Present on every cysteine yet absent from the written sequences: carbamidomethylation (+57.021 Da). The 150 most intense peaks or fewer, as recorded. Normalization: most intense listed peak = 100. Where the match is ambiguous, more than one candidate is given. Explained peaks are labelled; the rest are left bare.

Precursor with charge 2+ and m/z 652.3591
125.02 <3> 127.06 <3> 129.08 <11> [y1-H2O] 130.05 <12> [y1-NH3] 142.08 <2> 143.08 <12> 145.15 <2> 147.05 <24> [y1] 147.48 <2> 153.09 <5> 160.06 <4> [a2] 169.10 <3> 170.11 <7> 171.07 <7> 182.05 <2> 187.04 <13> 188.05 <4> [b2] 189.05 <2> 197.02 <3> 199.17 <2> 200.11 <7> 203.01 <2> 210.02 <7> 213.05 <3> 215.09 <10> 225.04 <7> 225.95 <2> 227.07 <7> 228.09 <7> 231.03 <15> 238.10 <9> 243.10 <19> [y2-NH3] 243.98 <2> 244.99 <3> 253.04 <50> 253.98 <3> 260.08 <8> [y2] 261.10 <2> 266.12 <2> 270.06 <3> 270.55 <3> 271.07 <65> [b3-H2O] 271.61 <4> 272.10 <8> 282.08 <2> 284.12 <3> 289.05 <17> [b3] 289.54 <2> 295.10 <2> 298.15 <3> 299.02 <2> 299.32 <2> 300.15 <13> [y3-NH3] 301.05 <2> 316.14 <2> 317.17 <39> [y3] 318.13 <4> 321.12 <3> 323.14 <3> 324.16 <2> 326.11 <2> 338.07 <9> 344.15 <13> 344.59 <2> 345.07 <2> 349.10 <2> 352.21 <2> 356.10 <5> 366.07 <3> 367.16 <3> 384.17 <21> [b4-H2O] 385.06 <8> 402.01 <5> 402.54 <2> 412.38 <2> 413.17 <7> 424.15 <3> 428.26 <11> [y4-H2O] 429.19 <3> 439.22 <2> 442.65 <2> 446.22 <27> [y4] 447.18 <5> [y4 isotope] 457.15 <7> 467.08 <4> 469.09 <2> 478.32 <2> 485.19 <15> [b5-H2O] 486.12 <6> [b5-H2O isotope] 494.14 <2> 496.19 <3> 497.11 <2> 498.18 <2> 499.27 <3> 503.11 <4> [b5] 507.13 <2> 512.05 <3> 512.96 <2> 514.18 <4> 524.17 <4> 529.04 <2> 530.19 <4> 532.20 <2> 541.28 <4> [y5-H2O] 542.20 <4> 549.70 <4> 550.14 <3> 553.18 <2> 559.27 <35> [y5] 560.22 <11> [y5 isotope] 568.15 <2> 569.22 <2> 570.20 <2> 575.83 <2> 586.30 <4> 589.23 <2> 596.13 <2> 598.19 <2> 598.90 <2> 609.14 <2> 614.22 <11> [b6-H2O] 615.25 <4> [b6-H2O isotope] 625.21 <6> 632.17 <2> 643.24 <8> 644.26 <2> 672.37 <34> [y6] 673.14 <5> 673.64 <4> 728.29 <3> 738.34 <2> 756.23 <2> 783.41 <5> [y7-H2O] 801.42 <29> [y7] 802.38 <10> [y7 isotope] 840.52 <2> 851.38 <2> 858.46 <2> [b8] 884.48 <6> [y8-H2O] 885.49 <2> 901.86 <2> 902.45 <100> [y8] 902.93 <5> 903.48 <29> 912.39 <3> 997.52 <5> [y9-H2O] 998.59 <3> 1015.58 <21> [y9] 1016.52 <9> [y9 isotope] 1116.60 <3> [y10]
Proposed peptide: [+43.0058]-GSTLTEILEGLK (0.85)
Precursor mass error: +0.4 ppm | Explained intensity: 54% | Neutral mass: 1302.704 Da

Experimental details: The proteins were cleaved with trypsin. MS2 fragmentation method: HCD. Expect fragment mass errors of up to 0.5 m/z.